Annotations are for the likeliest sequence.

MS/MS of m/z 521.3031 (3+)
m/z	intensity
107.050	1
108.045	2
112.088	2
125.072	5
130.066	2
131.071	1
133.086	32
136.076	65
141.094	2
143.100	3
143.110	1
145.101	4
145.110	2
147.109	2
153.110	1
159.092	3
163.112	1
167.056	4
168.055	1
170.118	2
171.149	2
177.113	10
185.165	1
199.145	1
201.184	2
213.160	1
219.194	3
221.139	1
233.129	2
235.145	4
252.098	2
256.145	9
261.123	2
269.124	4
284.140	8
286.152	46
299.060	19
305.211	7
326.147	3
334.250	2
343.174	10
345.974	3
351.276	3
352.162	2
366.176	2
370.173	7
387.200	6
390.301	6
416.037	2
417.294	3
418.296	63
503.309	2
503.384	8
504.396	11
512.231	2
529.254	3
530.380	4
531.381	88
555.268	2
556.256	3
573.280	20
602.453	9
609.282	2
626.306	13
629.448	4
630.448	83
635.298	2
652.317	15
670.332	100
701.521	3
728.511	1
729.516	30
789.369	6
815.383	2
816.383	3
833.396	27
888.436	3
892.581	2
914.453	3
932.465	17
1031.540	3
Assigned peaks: {"y2+": 286.152, "y3+": 387.200, "y4+": 573.280, "y5+": 670.332, "y6+": 833.396, "y7+": 932.465, "y8+": 1031.540, "b1+": 418.296, "b2+": 531.381, "b3+": 630.448, "b4+": 729.516, "b5+": 892.581, "y2-NH3+": 269.124, "y3-NH3+": 370.173, "y4-H2O+": 555.268, "y4-NH3+": 556.256, "y5-H2O+": 652.317, "y6-H2O+": 815.383, "y7-H2O+": 914.453, "a1+": 390.301, "a2+": 503.384, "a3+": 602.453, "a4+": 701.521, "VV-CO internal": 171.149, "LV-CO internal": 185.165, "VV internal": 199.145, "LV internal": 213.160, "YP-CO internal": 233.129, "PW-CO internal": 256.145, "YP internal": 261.123, "PW internal": 284.140, "immonium R-NH3": 112.088, "immonium Y": 136.076, "immonium W": 159.092, "whole tag": 305.211}
Rank 1: (itraq8)-LLVVYPWTQ(-nh3)R
P(correct): 0.75

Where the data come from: Organism: Homo sapiens. Sample details: material: wound scraping; clinical group: neuropathic diabetic foot ulcer. Cleaved with trypsin. MS used: Q Exactive. The peak lists were processed by MaxQuant, which moves fragments of known charge to their 1+ m/z.